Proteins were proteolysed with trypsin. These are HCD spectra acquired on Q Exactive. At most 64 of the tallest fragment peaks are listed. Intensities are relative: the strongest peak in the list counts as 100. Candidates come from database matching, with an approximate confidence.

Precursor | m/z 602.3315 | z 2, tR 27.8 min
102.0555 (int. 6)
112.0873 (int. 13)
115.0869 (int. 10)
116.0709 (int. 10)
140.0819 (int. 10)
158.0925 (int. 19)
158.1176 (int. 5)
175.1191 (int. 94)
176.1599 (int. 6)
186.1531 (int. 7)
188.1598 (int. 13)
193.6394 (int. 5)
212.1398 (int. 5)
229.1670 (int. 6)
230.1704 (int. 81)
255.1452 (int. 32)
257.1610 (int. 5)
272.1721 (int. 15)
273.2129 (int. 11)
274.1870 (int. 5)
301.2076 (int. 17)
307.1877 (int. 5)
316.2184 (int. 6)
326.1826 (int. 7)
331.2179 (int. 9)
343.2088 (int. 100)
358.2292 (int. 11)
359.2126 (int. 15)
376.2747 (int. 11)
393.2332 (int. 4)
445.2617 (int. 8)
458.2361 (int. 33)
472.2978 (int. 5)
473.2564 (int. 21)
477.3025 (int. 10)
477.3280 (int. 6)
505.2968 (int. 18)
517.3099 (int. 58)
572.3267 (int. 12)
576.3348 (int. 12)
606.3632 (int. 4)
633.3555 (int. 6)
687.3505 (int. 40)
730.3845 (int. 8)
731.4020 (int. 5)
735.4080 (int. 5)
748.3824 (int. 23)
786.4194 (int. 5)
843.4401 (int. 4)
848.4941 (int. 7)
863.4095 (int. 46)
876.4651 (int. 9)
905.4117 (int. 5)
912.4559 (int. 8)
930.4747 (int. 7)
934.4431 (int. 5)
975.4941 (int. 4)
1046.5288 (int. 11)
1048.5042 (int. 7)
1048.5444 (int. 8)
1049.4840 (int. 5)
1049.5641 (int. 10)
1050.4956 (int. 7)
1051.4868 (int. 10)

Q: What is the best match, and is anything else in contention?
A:
1. [TMT6plex]-NEVDVGSVR 99%

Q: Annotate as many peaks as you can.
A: {"175.1191": "y1", "274.1870": "y2", "517.3099": "y5", "731.4020": "y7", "473.2564": "b2", "572.3267": "b3", "687.3505": "b4", "786.4194": "b5", "843.4401": "b6", "930.4747": "b7", "158.0925": "y1-NH3", "257.1610": "y2-NH3", "343.2088": "y3-H2O", "912.4559": "b7-H2O", "316.2184": "a1", "445.2617": "a2", "102.0555": "Imm-E", "112.0873": "Imm-R-NH3", "230.1704": "whole tag"}